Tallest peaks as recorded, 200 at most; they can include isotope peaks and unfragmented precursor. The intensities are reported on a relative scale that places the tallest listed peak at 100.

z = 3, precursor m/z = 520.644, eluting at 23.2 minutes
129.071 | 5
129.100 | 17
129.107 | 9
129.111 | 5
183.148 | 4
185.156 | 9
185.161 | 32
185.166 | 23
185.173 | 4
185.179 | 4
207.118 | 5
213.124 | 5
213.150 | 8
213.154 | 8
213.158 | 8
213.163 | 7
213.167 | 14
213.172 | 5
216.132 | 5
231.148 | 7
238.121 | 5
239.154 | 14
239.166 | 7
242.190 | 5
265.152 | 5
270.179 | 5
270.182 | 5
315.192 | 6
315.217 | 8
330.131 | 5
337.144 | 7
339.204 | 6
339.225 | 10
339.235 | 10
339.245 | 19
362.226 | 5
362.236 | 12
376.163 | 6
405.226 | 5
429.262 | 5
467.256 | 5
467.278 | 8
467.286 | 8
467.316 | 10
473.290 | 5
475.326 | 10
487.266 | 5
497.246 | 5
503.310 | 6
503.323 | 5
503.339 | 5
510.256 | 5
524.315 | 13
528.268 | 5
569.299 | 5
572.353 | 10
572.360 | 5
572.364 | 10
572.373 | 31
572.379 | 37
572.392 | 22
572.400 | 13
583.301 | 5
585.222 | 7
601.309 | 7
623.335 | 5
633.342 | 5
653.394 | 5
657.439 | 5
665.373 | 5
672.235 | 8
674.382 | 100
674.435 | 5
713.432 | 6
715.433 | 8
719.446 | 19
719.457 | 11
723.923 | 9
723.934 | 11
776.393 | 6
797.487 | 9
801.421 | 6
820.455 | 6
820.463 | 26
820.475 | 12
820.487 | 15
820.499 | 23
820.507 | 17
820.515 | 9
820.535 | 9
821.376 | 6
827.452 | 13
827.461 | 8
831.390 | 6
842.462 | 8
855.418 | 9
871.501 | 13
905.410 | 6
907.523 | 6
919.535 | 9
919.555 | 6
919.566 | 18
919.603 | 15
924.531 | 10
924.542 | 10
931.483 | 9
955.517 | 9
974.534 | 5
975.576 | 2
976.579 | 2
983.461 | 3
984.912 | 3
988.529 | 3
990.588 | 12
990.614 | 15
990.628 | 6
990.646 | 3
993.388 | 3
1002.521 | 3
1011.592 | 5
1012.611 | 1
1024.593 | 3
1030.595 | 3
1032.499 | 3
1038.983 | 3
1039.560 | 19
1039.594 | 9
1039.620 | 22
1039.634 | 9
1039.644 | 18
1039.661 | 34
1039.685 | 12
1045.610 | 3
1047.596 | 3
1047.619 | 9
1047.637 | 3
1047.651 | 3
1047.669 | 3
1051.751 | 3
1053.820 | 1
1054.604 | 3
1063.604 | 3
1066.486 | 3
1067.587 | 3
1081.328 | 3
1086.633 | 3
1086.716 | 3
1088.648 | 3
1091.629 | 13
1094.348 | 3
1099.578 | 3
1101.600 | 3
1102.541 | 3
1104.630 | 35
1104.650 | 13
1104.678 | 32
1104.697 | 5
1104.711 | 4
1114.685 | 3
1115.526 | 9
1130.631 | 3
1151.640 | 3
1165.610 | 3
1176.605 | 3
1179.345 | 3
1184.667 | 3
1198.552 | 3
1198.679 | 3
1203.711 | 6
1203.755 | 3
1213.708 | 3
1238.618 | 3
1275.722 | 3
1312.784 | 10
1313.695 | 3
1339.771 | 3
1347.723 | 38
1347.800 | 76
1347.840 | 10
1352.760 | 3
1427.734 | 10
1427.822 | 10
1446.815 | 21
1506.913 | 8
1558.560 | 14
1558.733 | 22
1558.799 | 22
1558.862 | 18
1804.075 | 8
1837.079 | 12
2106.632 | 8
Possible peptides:
- LVGSVGGAVTFPLKSK: 99%
Matched intensity: 20%; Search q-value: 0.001; From protein: SLAM family member 7 (SLAMF7, Q9NQ25); Protein's organism: Homo sapiens; Order not shown by the fragments: K14-K16
Ion assignments:
| m/z | ion |
|---|---|
| 185.166 | a2 |
| 213.158 | b2 |
| 216.132 | y2-H2O |
| 242.190 | a3 |
| 270.182 | b3 |
| 339.204 | b4-H2O |
| 362.236 | y3 |
| 475.326 | y4 |
| 524.315 | y10++ |
| 572.379 | y5 |
| 665.373 | y14-H2O++ |
| 674.382 | y14++ |
| 719.446 | y6 |
| 723.923 | y15++ |
| 820.487 | y7 |
| 919.566 | y8 |
| 988.529 | b11 |
| 990.588 | y9 |
| 1030.595 | y10-NH3 |
| 1047.619 | y10 |
| 1067.587 | b12-H2O |
| 1086.633 | y11-H2O |
| 1104.650 | y11 |
| 1198.679 | b13 |
| 1203.711 | y12 |
| 1446.815 | y15 |

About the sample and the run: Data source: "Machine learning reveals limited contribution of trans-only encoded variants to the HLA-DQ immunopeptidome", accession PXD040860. The specimen is from Homo sapiens. The sample: run type: fraction series; strain: IHW09043; material: HLA-homozygous B lymphoblastoid cells; medium: RPMI with 15% fetal bovine serum and sodium pyruvate; extract: HLA-DQ-bound peptides (SPVL3 antibody affinity eluate); fraction: RP-HPLC fraction 21. Prep note: protease digestion skipped. Which instrument? TripleTOF 5600.